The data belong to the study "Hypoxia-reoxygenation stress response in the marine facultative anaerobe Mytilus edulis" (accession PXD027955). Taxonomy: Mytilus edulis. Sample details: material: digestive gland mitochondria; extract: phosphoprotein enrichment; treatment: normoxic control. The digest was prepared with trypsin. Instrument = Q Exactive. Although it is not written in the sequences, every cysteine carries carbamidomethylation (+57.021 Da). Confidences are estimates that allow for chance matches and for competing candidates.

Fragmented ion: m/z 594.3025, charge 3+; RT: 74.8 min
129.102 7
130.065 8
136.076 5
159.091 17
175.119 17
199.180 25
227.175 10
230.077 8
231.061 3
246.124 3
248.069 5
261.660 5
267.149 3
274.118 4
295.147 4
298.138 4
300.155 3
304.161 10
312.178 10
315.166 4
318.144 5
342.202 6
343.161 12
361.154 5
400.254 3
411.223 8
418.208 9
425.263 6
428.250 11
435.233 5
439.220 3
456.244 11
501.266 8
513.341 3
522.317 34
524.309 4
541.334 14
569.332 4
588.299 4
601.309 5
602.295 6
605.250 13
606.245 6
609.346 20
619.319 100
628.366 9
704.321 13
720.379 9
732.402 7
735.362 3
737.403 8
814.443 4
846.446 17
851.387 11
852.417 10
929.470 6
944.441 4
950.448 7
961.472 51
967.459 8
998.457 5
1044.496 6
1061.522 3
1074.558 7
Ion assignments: y1 +R at 175.119, y2 +H at 312.178, y3 +I at 425.263, y4 +P at 522.317, y4++ at 261.660, y5 +S at 609.346, y6 +Q at 737.403, y8 +DD at 967.459, b3 +KGE at 315.166, b4 +I at 428.250, b5 +L at 541.334, b6 +S at 628.366, b7 +W at 814.443, b8 +D at 929.470, b9 +D at 1044.496, b13++ at 735.362, y2-NH3 at 295.147, y6-NH3 at 720.379, y7-NH3++ at 418.208, b3-NH3 at 298.138, b4-NH3 at 411.223, b5-NH3 at 524.309, a4 at 400.254, a5 at 513.341, prec-H2O+++ at 588.299, internal GEI at 300.155, internal SPIH at 435.233, W immonium at 159.091
Best hit: KGEILSWDDQSPIHR
Posterior probability: 0.99
Modified residues: none
Theoretical neutral mass: 1779.8904 Da
Mass error: -2.7 ppm
Matched intensity: 37%
Bonds covered: 12 of 14
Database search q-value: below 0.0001
Order not shown by the fragments: K1-E3